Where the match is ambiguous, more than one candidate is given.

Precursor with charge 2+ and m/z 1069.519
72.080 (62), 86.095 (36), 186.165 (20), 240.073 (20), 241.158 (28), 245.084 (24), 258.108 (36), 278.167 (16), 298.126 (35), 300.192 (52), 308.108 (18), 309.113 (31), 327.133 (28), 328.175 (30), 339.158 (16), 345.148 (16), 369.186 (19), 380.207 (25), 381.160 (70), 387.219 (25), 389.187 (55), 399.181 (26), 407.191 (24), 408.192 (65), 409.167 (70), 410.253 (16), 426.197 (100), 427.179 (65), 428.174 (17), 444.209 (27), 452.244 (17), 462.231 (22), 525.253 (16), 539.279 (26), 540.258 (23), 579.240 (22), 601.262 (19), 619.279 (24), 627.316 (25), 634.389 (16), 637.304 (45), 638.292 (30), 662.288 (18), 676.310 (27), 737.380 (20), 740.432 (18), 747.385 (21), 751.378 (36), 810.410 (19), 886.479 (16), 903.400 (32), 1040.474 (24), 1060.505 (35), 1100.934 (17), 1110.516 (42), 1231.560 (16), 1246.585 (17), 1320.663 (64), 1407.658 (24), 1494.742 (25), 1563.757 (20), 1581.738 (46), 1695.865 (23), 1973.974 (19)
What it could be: {"QESVLSSSPLTDSAVMVEMK": "99%"}
Mods: none
Elemental formula: C89H152N22O34S2
Bond coverage: 10 of 19
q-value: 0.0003
Protein match: Uncharacterized protein LOC726347 (LOC726347, A0A7M7MY95)
Species: Apis mellifera
Fragment assignments:
72.080 62 V immonium
86.095 36 L/I immonium
186.165 20 ?
240.073 20 ?
241.158 28 ?
245.084 24 ?
258.108 36 b2
278.167 16 ?
298.126 35 ?
300.192 52 SVL internal
308.108 18 ?
309.113 31 ?
327.133 28 b3-H2O
328.175 30 ?
339.158 16 ?
345.148 16 b3
369.186 19 ?
380.207 25 ?
381.160 70 ?
387.219 25 SVLS internal
389.187 55 y3-H2O
399.181 26 ?
407.191 24 y3
408.192 65 ?
409.167 70 ?
410.253 16 ?
426.197 100 b4-H2O
427.179 65 b4-NH3
428.174 17 ?
444.209 27 b4
452.244 17 ?
462.231 22 ?
525.253 16 ?
539.279 26 b5-H2O
540.258 23 b5-NH3
579.240 22 ?
601.262 19 ?
619.279 24 y5-H2O
627.316 25 b6-NH3
634.389 16 ?
637.304 45 y5
638.292 30 ?
662.288 18 ?
676.310 27 ?
737.380 20 ?
740.432 18 ?
747.385 21 ?
751.378 36 ?
810.410 19 ?
886.479 16 ?
903.400 32 ?
1040.474 24 ?
1060.505 35 parent-H2O 2+
1100.934 17 ?
1110.516 42 y10
1231.560 16 ?
1246.585 17 ?
1320.663 64 y12
1407.658 24 y13
1494.742 25 y14
1563.757 20 y15-H2O
1581.738 46 y15
1695.865 23 ?
1973.974 19 b19-H2O

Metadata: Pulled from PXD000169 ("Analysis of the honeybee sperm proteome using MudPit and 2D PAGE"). Species sampled: Apis mellifera. The sample: material: sperm; time: adult male, 2-3 weeks after emergence; method: MudPIT, strong cation exchange then C18, Agilent QTOF. Protease used: trypsin.